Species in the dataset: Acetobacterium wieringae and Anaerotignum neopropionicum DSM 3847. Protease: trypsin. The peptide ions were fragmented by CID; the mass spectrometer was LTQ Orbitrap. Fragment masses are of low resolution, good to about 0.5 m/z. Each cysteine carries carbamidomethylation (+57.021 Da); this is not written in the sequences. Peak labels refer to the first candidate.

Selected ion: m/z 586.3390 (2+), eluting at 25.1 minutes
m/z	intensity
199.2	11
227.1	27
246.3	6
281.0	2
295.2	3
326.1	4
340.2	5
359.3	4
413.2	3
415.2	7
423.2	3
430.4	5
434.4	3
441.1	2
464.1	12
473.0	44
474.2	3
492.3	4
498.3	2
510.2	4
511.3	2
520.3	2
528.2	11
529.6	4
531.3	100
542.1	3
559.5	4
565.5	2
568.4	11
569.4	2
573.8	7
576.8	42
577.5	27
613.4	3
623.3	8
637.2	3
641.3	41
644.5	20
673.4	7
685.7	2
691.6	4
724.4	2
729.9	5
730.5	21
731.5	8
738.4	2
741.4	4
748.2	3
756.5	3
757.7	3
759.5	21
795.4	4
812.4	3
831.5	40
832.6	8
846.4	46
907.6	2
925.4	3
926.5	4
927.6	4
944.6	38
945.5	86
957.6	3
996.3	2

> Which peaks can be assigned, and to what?
531.3  y5
945.5  y9
846.4  y8
473.0  y9^2
641.3  b6
577.5  prec-H2O^2
227.1  b2
759.5  y7
644.5  y6
199.2  a2
528.2  b5
741.4  y7-H2O
795.4  b8
413.2  b4
613.4  a6
434.4  y4
738.4  b7

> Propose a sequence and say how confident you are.
LIVSDIPGTTR
ID confidence: secure
Next best: none in contention

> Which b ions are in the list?
b2, b4, b5, b6, b7 and b8.